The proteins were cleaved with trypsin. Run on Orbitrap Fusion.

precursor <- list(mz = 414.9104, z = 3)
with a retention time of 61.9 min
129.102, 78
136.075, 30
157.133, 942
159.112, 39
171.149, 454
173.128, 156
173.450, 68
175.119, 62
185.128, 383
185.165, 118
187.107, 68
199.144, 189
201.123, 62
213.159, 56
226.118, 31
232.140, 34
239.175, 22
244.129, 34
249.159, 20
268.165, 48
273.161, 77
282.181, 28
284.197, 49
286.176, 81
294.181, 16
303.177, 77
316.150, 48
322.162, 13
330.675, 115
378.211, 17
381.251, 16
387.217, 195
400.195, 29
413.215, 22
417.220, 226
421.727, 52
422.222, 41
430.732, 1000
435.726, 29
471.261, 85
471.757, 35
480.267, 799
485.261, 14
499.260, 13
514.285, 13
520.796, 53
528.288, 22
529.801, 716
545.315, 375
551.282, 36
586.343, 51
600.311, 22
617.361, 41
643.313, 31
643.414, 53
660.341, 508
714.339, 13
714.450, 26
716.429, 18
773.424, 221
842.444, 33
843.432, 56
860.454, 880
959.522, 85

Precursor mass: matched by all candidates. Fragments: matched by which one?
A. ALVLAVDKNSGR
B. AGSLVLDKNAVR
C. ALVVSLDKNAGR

(C)

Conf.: 99%
Assigned peaks: {"430.732": "y8++", "157.133": "a2", "860.454": "y8", "480.267": "y9++", "529.801": "y10++", "660.341": "y6", "171.149": "int. VV-CO", "185.128": "b2", "545.315": "y5", "417.220": "y4", "773.424": "y7", "387.217": "y7++", "199.144": "int. VV", "173.128": "int. SL-CO", "185.165": "int. LV-CO", "330.675": "y6++", "959.522": "y9", "471.261": "y9-H2O++", "286.176": "int. VVS", "273.161": "y5++", "303.177": "y3", "187.107": "int. VS", "175.119": "y1", "201.123": "int. SL", "213.159": "int. LV", "843.432": "y8-NH3", "520.796": "y10-H2O++", "421.727": "y8-H2O++", "586.343": "y11++", "284.197": "b3", "316.150": "int. SLD", "268.165": "int. VVS-H2O", "422.222": "y8-NH3++", "159.112": "int. VS-CO", "471.757": "y9-NH3++", "232.140": "y2", "244.129": "int. DK", "842.444": "y8-H2O", "643.313": "y6-NH3", "400.195": "y4-NH3", "528.288": "y5-NH3", "378.211": "y7-H2O++", "322.162": "y6-NH3++"}